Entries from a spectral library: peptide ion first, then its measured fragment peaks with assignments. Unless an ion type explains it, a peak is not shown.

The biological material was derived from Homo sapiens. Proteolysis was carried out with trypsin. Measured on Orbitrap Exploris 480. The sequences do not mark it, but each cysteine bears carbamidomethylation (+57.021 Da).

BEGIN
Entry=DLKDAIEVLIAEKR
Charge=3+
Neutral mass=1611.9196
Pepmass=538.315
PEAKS
add_peak(175.119, 35) y1
add_peak(201.123, 36) a2
add_peak(252.152, 8) y4^2
add_peak(303.213, 45) y2
add_peak(308.693, 16) y5^2
add_peak(365.235, 12) y6^2
add_peak(393.207, 8) b7^2
add_peak(429.197, 8) internal DAIE
add_peak(432.257, 21) y3
add_peak(503.294, 99) y4
add_peak(543.277, 17) b5
add_peak(616.378, 100) y5
add_peak(628.865, 11) y11^2
add_peak(656.362, 27) b6
add_peak(692.917, 16) y12^2
add_peak(729.464, 58) y6
add_peak(785.407, 38) b7
add_peak(828.527, 17) y7
add_peak(884.471, 30) b8
add_peak(957.583, 10) y8
add_peak(997.565, 11) b9
END
Match confidence: high, 99%

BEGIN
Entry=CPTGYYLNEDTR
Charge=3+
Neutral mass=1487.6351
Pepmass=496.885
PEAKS
add_peak(133.044, 7) a1
add_peak(136.076, 100) Imm-Y
add_peak(175.119, 13) y1
add_peak(199.108, 9) internal PT
add_peak(276.166, 55) y2
add_peak(391.195, 18) y3
add_peak(416.160, 13) b4
add_peak(419.191, 7) internal PTGY
add_peak(520.236, 12) y4
add_peak(528.248, 7) y8-H2O^2
add_peak(551.231, 22) a5
add_peak(579.225, 30) b5
add_peak(617.255, 16) y5-NH3
add_peak(634.280, 44) y5
add_peak(714.293, 13) a6
add_peak(730.339, 11) y6-NH3
add_peak(742.282, 20) b6
add_peak(747.367, 14) y6
END
Match confidence: high, 99%

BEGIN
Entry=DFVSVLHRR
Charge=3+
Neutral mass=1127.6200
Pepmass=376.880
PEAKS
add_peak(120.081, 40) Imm-F
add_peak(159.113, 11) internal VS-CO
add_peak(175.119, 36) y1
add_peak(187.108, 9) internal VS
add_peak(235.108, 89) a2
add_peak(263.102, 12) b2
add_peak(291.185, 7) y4^2
add_peak(340.720, 7) y5^2
add_peak(384.235, 74) y6^2
add_peak(424.765, 7) y7-H2O^2
add_peak(433.770, 100) y7^2
add_peak(451.252, 6) y3-NH3
add_peak(507.306, 6) y8^2
add_peak(564.335, 9) y4-NH3
add_peak(750.437, 4) y6-NH3
END
Match confidence: high, 99%